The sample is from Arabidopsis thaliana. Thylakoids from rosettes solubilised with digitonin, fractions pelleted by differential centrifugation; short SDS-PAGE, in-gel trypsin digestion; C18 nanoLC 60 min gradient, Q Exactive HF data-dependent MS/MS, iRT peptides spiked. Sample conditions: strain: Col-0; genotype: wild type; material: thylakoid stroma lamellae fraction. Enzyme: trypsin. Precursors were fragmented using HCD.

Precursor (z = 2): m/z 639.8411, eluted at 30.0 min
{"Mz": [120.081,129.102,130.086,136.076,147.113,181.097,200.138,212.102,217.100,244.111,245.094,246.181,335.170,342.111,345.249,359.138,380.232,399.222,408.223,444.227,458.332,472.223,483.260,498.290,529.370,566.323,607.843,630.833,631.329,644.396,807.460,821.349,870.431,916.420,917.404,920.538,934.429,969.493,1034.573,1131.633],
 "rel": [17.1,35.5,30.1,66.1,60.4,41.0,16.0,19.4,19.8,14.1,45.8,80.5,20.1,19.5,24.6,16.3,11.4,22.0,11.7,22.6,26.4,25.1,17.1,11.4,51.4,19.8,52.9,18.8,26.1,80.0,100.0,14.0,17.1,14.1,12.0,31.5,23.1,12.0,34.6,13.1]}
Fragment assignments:
| m/z | ion |
|---|---|
| 147.113 | y1 |
| 246.181 | y2 |
| 345.249 | y3 |
| 458.332 | y4 |
| 529.370 | y5 |
| 644.396 | y6 |
| 807.460 | y7 |
| 920.538 | y8 |
| 1034.573 | y9 |
| 1131.633 | y10 |
| 566.323 | y10(2+) |
| 245.094 | b2 |
| 359.138 | b3 |
| 472.223 | b4 |
| 821.349 | b7 |
| 934.429 | b8 |
| 129.102 | y1-18 |
| 130.086 | y1-17 |
| 181.097 | b2-64 |
| 342.111 | b3-17 |
| 408.223 | b4-64 |
| 870.431 | b8-64 |
| 916.420 | b8-18 |
| 917.404 | b8-17 |
| 217.100 | a2 |
| 444.227 | a4 |
| 607.843 | precursor-64(2+) |
| 630.833 | precursor-18(2+) |
| 631.329 | precursor-17(2+) |
| 212.102 | internal PN |
| 399.222 | internal N(deam)ALV |
| 136.076 | imm(Y) |
Assignment: M(ox)PNIYN(deam)ALVVK
Confidence: 0.99
Modified residues: oxidation on M1 and deamidation on N6; Monoisotopic mass: 1277.6690 Da; Precursor error: -1.0 ppm; Cleavages seen: 10 of 10; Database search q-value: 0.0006; From protein: ATP synthase subunit beta, chloroplastic (atpB, P19366); Residues: 40-50; Protein's organism: Arabidopsis thaliana; Stretches of unproven order: none